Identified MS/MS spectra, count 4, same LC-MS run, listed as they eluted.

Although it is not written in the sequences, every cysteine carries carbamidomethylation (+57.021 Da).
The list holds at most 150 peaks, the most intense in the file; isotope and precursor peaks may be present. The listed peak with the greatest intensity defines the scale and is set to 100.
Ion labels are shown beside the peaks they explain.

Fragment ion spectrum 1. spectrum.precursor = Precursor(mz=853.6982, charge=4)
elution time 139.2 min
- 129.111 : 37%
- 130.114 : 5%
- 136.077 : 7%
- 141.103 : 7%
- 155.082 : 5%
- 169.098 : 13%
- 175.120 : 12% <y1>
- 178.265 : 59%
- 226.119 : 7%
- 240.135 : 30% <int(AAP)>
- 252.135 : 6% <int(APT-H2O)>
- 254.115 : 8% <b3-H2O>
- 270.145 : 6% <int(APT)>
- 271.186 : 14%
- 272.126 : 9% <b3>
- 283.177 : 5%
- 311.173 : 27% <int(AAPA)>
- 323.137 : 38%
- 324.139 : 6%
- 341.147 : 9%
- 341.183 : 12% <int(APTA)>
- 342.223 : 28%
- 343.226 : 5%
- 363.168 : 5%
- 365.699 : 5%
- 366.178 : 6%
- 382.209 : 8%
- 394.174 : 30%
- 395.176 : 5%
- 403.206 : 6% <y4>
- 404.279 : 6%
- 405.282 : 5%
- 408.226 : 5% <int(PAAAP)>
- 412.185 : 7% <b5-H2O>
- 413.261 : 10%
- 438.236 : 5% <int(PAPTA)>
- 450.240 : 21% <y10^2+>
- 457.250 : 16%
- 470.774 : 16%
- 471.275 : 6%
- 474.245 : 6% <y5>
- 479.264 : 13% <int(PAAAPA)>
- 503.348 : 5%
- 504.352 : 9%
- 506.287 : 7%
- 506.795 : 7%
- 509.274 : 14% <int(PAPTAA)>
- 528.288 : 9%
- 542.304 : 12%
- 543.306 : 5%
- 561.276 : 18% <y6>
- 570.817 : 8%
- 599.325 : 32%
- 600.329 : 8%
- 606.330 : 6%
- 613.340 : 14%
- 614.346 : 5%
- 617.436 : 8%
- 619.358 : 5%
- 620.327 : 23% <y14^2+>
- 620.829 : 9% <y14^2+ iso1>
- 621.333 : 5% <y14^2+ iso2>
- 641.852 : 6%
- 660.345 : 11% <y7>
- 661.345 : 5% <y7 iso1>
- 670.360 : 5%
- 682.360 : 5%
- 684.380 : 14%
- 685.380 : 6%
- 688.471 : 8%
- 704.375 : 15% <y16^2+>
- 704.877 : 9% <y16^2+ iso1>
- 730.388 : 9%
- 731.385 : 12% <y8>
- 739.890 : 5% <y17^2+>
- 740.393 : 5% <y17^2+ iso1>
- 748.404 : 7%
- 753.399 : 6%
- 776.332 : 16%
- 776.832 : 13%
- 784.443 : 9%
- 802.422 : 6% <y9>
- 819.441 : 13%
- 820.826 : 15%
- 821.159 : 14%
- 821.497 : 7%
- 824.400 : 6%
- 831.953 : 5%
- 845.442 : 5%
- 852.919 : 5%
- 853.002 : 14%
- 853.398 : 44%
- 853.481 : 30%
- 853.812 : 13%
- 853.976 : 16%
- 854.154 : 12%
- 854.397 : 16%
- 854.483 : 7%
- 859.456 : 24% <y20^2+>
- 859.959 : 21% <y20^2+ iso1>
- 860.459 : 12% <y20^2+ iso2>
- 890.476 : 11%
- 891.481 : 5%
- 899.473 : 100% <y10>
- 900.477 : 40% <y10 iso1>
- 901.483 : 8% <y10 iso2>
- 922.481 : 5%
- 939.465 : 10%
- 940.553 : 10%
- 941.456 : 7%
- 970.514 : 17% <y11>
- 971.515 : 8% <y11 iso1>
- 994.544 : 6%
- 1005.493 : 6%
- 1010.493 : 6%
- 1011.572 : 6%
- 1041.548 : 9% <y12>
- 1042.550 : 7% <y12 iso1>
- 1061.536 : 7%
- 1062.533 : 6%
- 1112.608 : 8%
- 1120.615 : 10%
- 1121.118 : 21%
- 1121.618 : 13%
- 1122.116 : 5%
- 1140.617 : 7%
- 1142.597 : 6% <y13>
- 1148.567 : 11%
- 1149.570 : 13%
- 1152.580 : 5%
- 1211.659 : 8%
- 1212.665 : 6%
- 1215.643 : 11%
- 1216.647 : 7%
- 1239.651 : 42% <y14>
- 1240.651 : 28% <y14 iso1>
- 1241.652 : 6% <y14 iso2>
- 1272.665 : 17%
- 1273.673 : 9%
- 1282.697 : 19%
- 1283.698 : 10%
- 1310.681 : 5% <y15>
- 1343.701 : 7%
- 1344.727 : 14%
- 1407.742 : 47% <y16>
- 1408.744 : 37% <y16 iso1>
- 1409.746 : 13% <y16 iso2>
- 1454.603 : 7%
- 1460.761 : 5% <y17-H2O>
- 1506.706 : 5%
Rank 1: AEAASAPKADAAPAKAEAAPAAAPAPTAAPAAVSAGGNR via the M+2 peak
Certainty: fairly confident
Alternative assignments: -
Chemical formula: C145H237N45O50

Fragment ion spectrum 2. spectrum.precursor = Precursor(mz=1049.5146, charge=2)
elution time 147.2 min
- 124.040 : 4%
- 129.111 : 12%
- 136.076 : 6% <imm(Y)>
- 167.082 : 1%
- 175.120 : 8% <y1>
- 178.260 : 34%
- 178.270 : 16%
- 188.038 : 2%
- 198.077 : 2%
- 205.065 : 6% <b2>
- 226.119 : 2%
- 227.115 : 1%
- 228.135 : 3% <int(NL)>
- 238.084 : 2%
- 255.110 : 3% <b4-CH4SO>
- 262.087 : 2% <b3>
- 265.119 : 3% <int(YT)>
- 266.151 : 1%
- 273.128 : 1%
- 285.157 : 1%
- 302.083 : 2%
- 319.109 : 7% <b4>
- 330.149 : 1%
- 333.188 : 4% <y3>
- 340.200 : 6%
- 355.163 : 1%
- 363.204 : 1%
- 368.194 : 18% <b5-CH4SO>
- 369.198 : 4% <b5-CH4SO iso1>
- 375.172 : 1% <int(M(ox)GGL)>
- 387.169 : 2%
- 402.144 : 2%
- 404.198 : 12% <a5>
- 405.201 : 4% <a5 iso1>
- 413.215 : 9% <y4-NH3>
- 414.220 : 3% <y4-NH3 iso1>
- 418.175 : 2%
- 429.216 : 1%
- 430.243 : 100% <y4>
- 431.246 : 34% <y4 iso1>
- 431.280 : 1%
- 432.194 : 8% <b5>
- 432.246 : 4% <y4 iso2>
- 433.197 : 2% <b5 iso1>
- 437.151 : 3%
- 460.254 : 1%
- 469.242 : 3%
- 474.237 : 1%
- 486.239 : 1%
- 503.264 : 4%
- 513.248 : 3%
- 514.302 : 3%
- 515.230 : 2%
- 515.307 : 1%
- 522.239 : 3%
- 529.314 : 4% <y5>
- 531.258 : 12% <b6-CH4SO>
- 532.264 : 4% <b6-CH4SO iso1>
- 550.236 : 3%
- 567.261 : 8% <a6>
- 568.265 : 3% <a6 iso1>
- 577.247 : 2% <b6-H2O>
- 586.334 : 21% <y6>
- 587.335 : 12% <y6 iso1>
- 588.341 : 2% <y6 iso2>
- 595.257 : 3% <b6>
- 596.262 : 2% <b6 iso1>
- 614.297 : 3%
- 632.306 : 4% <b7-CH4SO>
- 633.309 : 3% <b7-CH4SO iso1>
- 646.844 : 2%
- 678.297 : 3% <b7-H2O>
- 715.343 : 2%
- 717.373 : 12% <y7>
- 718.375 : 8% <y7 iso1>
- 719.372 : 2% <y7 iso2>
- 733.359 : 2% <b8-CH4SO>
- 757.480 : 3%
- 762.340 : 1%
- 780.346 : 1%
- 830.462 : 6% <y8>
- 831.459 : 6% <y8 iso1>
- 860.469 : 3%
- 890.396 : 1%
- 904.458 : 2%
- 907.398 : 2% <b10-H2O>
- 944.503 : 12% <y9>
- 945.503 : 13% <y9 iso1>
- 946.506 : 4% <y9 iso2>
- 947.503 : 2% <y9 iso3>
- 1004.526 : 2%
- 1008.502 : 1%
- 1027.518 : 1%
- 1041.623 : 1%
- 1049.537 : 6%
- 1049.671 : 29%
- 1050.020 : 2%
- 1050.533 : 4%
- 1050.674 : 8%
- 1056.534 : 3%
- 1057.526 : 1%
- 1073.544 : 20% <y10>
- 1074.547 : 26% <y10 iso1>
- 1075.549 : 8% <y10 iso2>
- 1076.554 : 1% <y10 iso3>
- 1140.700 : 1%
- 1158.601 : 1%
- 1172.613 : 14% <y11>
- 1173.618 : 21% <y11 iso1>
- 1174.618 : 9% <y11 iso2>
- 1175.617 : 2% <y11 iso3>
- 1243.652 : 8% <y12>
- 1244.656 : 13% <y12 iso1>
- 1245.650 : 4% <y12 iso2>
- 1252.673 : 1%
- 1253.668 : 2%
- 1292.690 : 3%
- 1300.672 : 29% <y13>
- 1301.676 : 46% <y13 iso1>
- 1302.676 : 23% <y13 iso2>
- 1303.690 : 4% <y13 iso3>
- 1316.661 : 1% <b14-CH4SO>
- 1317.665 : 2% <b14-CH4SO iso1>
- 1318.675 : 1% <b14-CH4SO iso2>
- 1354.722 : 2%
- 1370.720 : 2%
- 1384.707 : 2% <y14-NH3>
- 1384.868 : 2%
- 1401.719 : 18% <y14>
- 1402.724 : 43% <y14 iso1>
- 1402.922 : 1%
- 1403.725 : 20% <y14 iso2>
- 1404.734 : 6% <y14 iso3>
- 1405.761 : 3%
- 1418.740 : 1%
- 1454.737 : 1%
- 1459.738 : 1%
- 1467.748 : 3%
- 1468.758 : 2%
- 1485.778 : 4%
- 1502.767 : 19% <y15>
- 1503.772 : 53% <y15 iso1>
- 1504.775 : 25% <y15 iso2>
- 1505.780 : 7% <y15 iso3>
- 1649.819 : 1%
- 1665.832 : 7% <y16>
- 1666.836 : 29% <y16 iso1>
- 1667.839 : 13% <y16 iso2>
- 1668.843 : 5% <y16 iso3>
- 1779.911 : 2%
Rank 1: GM(ox)GGLYTTGAVENLMGVPGTR via the M+1 peak
Certainty: confident
Alternative assignments: -
Chemical formula: C88H145N25O30S2

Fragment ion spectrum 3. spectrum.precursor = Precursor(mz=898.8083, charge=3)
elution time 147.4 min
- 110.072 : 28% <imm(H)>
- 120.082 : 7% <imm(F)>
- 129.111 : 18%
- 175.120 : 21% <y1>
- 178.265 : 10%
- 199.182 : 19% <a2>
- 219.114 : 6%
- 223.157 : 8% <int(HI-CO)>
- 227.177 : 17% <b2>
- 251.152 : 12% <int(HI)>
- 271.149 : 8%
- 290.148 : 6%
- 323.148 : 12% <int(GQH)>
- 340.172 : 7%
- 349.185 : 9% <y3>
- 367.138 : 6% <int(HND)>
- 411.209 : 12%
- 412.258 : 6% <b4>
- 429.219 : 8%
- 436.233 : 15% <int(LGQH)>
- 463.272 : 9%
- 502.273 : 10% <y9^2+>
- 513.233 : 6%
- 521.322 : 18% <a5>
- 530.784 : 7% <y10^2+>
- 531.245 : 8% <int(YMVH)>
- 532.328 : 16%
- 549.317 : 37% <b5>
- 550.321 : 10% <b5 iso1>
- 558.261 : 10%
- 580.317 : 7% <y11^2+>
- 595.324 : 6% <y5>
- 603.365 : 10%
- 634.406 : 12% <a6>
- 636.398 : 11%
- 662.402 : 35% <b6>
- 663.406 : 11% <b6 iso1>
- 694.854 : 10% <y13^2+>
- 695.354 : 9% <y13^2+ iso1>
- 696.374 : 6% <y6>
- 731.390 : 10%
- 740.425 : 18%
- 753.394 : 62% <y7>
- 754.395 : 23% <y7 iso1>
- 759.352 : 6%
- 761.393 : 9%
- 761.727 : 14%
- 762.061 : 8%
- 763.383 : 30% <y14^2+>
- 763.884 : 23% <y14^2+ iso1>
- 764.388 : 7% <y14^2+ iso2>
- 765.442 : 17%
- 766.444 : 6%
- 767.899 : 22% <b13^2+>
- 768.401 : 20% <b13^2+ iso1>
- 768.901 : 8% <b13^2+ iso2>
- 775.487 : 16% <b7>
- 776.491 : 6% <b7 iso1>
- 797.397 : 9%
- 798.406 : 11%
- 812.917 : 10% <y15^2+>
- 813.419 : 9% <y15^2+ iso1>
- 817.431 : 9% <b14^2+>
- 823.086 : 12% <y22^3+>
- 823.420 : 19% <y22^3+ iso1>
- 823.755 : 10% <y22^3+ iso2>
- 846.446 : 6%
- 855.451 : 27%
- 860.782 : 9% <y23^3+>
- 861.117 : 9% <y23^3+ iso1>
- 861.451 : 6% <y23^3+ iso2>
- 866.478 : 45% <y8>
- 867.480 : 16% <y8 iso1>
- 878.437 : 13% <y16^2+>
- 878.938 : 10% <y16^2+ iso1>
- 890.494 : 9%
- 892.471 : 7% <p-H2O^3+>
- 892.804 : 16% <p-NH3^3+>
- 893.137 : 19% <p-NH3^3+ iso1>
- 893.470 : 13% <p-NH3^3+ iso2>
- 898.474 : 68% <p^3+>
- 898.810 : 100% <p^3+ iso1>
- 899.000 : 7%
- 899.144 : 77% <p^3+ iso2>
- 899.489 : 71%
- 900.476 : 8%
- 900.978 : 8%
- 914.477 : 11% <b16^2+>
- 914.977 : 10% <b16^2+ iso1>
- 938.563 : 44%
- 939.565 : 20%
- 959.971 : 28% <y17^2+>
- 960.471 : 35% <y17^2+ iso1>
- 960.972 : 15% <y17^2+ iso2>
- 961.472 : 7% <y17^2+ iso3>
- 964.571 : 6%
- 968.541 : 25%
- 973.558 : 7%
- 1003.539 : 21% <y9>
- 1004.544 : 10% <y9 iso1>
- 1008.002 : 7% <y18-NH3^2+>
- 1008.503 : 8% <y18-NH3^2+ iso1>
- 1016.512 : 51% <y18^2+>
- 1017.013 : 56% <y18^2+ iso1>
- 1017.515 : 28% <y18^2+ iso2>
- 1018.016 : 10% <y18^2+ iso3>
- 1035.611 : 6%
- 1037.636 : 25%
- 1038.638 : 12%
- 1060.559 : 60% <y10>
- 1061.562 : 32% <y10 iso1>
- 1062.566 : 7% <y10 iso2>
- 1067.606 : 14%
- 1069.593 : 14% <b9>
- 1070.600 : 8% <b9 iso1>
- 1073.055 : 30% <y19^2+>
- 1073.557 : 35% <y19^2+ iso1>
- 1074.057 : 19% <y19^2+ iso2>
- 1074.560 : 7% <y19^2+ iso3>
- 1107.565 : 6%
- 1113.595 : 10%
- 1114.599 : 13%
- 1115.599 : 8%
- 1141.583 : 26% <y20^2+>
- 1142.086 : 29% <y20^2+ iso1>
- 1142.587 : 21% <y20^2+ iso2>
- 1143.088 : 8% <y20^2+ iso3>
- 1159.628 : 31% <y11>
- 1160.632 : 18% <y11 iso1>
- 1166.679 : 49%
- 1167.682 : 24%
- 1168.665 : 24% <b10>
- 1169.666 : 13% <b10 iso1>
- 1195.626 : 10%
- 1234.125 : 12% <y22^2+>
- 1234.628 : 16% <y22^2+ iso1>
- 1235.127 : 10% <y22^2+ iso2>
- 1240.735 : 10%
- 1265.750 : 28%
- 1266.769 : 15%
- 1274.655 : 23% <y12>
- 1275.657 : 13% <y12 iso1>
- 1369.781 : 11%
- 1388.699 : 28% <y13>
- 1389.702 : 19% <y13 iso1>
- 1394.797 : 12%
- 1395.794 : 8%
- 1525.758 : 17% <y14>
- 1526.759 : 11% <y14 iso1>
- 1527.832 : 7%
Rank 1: LLGQHIIYMVHNDVGHLGTFVSSR via the M+1 peak
Certainty: confident
Alternative assignments: -
Chemical formula: C121H189N35O33S

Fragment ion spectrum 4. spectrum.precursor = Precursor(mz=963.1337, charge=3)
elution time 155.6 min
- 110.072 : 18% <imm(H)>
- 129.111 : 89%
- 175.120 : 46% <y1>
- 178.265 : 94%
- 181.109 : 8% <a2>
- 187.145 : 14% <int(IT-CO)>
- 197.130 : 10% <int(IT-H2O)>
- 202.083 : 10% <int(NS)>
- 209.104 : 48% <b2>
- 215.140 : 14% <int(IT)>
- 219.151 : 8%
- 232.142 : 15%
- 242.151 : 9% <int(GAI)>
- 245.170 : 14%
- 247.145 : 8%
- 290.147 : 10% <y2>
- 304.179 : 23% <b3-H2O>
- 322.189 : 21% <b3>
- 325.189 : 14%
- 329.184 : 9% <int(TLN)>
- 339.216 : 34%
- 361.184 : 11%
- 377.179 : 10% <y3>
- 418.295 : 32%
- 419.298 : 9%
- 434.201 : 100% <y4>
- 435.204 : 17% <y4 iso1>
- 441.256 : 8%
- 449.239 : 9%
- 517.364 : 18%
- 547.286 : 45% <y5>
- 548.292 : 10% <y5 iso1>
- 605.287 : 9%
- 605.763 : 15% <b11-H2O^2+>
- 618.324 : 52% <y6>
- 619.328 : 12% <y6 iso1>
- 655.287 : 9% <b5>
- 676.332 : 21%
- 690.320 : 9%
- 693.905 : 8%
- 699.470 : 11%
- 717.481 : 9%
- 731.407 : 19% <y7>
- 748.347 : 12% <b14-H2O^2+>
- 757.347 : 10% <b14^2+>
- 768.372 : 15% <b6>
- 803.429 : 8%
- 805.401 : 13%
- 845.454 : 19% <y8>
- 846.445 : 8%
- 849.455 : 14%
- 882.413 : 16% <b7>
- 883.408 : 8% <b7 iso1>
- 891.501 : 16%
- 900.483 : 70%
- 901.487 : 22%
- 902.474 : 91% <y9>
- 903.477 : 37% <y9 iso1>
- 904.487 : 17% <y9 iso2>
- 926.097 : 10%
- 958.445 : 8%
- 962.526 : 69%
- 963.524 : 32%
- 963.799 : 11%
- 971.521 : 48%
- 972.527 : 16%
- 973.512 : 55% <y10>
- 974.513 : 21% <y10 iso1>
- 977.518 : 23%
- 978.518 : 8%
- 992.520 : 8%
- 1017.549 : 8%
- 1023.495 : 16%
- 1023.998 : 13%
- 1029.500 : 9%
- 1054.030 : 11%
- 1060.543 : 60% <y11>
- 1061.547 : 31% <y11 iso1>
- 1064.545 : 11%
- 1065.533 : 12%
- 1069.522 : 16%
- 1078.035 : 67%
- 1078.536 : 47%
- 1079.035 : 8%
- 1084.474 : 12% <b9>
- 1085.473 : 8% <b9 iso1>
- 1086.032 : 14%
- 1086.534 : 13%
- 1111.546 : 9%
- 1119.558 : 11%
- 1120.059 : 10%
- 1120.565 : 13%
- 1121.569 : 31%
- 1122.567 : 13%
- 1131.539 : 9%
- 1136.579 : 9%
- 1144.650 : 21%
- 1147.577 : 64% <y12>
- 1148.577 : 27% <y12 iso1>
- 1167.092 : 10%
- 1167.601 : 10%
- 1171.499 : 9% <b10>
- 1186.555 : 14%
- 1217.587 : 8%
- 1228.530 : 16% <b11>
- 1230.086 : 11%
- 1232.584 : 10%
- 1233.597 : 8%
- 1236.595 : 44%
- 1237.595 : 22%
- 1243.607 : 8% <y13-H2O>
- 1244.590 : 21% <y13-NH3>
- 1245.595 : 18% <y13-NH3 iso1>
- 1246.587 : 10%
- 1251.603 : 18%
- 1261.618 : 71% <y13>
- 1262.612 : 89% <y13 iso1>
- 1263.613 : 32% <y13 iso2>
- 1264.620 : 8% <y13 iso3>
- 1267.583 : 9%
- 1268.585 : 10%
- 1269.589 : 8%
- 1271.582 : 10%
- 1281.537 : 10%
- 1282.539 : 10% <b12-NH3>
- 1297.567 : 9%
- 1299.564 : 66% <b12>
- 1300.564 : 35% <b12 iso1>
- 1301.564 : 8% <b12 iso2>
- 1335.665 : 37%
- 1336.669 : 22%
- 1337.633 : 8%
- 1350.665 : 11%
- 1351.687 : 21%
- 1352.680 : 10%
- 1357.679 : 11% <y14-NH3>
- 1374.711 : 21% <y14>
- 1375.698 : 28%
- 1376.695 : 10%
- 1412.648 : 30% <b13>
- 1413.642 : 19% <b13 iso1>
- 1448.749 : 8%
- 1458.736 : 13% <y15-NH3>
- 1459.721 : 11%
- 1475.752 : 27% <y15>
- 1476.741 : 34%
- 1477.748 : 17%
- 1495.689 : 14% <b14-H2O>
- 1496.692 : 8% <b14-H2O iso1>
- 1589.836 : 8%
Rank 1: HALW(diox)DLNSDSGAITLNSSAGNLAIGSDR
Certainty: fairly confident
Alternative assignments: -
Chemical formula: C120H191N37O46

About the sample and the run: The biological source of the sample is Rhizobium etli CFN 42. Experimental condition: strain: CFN42; material: bacteroids from root nodules; setting: symbiosis with Phaseolus vulgaris; time: 18 days post-inoculation. Proteins were subjected to digestion with trypsin. Mass spectrometer: LTQ. Fragmentation method: HCD.